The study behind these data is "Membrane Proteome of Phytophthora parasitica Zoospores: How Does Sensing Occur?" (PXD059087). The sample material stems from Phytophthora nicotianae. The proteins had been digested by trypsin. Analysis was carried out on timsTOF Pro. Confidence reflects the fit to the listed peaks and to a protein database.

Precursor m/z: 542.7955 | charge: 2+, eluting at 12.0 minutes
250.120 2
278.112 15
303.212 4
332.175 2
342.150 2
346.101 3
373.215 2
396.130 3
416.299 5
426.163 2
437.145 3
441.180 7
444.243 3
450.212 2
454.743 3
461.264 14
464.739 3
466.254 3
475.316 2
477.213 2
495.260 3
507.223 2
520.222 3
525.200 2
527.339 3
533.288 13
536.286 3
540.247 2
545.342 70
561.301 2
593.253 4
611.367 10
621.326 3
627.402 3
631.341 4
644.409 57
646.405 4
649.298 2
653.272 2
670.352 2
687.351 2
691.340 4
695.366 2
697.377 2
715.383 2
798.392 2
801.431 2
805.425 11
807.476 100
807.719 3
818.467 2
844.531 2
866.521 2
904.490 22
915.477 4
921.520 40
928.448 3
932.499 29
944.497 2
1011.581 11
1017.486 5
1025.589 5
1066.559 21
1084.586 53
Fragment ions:
| m/z | ion |
|---|---|
| 303.212 | y2 +KR |
| 416.299 | y3 +L |
| 545.342 | y4 +E |
| 644.409 | y5 +V |
| 807.476 | y6 +Y |
| 921.520 | y7 +N |
| 461.264 | y7++ |
| 278.112 | b2 +YN |
| 441.180 | b3 +Y |
| 540.247 | b4 +V |
| 527.339 | y4-H2O |
| 904.490 | y7-NH3 |
| 250.120 | a2 |
| 1084.586 | precursor |
Top hit: YNYVELKR [confident]
Elemental formula: C50H77N13O14 | Calculated monoisotopic mass: 1083.5713 Da | Intensity explained: 65% | Bond coverage: 6 of 7